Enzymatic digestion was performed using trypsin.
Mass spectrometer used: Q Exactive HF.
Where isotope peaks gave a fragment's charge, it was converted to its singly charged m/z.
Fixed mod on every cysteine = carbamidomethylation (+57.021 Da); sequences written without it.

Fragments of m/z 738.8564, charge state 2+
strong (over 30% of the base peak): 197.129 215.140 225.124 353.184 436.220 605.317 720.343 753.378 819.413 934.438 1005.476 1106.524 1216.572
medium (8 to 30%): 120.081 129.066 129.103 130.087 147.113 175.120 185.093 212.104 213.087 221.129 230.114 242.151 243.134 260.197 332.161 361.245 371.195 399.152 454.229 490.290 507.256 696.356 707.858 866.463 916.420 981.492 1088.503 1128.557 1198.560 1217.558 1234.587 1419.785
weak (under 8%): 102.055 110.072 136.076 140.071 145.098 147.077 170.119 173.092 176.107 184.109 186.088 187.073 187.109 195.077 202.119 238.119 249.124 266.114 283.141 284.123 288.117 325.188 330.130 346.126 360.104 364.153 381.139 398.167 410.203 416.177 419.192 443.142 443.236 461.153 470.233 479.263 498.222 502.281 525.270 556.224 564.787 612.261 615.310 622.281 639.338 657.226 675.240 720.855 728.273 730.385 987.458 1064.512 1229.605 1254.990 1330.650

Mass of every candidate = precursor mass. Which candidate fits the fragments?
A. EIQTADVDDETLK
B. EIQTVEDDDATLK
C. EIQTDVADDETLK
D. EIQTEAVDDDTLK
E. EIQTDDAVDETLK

A, which is EIQTADVDDETLK. Series b and y, matched ions: 13 for A, 8 for B, 11 for C, 8 for D and 10 for E.

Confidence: 0.99
Fragment ions: {"102.06": "a1", "129.10": "y1-H2O", "130.09": "y1-NH3", "145.10": "TA-CO internal", "147.11": "y1", "173.09": "TA internal", "187.07": "AD internal", "202.12": "QT-CO internal", "212.10": "QT-H2O internal", "215.14": "a2", "225.12": "b2-H2O", "230.11": "QT internal", "242.15": "IQ internal", "243.13": "b2", "260.20": "y2", "288.12": "TAD internal", "330.13": "DVD internal", "346.13": "DET internal", "353.18": "b3-H2O", "360.10": "DDE internal", "361.25": "y3", "371.20": "b3", "416.18": "QTAD internal", "454.23": "b4-H2O", "461.15": "DDET internal", "490.29": "y4", "525.27": "b5-H2O", "605.32": "y5", "720.34": "y6", "819.41": "y7", "916.42": "y8-H2O", "934.44": "y8", "987.46": "y9-H2O", "1005.48": "y9", "1088.50": "y10-H2O", "1106.52": "y10", "1216.57": "y11-H2O", "1217.56": "y11-NH3", "1234.59": "y11", "1330.65": "y12-NH3"}